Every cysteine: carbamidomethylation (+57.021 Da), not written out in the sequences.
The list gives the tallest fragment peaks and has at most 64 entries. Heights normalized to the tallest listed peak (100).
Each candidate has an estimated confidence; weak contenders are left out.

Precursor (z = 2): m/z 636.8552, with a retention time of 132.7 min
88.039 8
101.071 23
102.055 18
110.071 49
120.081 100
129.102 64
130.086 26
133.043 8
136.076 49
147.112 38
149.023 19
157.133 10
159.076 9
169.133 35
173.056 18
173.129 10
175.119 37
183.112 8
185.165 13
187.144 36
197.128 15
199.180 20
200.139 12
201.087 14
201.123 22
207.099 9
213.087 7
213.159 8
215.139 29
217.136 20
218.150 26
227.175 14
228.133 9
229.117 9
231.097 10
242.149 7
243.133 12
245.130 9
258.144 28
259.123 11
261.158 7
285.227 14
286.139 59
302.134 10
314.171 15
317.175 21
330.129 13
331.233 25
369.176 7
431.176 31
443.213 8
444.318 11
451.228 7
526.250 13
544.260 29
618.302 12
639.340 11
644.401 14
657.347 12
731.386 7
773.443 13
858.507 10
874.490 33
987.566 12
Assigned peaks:
- 147.112: y1 +K
- 218.150: y2 +A
- 331.233: y3 +I
- 444.318: y4 +I
- 644.401: y6 +AE
- 773.443: y7 +E
- 874.490: y8 +T
- 987.566: y9 +L
- 173.056: b2 +DG
- 286.139: b3 +L
- 129.102: y1-H2O
- 130.086: y1-NH3
- 200.139: y2-H2O
- 201.123: y2-NH3
- 88.039: a1
- 258.144: a3
- 302.134: TEA internal
- 314.171: AEI internal
- 330.129: EAE internal
- 431.176: TEAE internal
- 443.213: EAEI internal
- 102.055: immonium E
Proposed peptide: DGLLTEAEIIAK 99%
Mods: none | Molecular formula: C56H97N13O20 | Calculated mass: 1271.6973 Da | Intensity explained: 40% | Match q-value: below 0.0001 | From protein: Reticulocalbin-3 (A0A3Q0KPD3) | Protein's organism: Schistosoma mansoni | Precursor neutral mass: 1271.696 Da | Residues the ladder does not order: D1-G2, A7-E8

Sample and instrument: The biological material was derived from Schistosoma mansoni. Experimental condition: material: male head; time: adult, 45 days after mouse infection; sex: male. Proteins were cut into peptides with trypsin.